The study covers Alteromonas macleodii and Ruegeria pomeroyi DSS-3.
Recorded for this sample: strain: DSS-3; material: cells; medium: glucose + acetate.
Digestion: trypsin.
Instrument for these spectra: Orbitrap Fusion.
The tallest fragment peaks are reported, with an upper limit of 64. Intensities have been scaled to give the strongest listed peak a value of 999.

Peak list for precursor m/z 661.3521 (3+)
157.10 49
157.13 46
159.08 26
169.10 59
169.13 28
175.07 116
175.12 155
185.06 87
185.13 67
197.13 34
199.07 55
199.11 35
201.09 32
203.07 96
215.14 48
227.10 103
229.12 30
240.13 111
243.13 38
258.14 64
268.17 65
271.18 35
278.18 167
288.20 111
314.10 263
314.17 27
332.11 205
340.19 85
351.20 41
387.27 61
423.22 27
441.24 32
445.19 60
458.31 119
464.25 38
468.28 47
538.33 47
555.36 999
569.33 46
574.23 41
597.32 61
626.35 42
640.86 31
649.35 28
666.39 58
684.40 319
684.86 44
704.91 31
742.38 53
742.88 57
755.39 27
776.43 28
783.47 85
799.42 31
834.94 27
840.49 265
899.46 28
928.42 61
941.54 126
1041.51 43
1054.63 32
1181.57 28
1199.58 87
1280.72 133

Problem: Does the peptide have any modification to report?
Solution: None.

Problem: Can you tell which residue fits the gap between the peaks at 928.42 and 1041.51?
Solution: The gap amounts to 113.09; the matching residue is leucine or isoleucine (L/I) at residue mass 113.08.

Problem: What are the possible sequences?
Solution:
1. DSEIEKPELTGVEPAVLR - 99%

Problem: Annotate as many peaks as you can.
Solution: GV internal = 157.10; TG internal = 159.08; PA internal = 169.10; a2+ = 175.07; y1+ = 175.12; b2-H2O+ = 185.06; LT-H2O internal = 197.13; PE-CO internal = 199.11; b2+ = 203.07; LT internal = 215.14; PE internal = 227.10; VE internal = 229.12; EK-H2O internal = 240.13; EI internal = 243.13; EK internal = 258.14; PAV internal = 268.17; y2-NH3+ = 271.18; y5++ = 278.18; y2+ = 288.20; b3-H2O+ = 314.10; b3+ = 332.11; PEL internal = 340.19; y3+ = 387.27; PELT internal = 441.24; b4+ = 445.19; y4+ = 458.31; IEKP internal = 468.28; y5-NH3+ = 538.33; y5+ = 555.36; b5+ = 574.23; PELTGV internal = 597.32; y12++ = 640.86; y6-H2O+ = 666.39; y6+ = 684.40; y13++ = 704.91; y7+ = 783.47; y8+ = 840.49; b8+ = 928.42; y9+ = 941.54; b9+ = 1041.51; y10+ = 1054.63; b11-H2O+ = 1181.57; b11+ = 1199.58; y12+ = 1280.72

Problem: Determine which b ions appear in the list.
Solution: b2, b3, b4, b5, b8, b9 and b11.

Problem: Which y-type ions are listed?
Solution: y1, y2, y3, y4, y5, y6, y7, y8, y9, y10, y12 and y13.

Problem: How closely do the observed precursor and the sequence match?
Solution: The calculated value is m/z 661.3529, and the resulting error is -1.2 ppm.